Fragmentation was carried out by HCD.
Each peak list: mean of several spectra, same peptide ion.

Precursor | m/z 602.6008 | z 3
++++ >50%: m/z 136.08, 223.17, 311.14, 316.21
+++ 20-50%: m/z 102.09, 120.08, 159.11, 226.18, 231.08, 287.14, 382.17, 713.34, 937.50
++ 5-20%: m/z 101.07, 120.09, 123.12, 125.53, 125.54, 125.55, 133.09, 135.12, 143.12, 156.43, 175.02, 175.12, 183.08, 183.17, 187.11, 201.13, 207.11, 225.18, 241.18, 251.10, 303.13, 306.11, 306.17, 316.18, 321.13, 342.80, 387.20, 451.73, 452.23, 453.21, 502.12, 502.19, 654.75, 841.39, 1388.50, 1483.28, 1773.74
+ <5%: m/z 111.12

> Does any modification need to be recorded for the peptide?
Yes, the peptide carries cyclisation to pyroglutamate on Q1.

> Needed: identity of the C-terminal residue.
Arginine, R.

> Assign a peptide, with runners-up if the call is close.
Q[Gln->pyro-Glu]AQAAYDYAQNFYNR
Estimated probability: 99%

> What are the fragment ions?
101.07 imm(Q), 120.08 imm(F), 136.08 imm(Y), 175.12 y1, 183.08 b2, 311.14 b3, 382.17 b4, 452.23 y3, 453.21 b5, 713.34 y5, 841.39 y6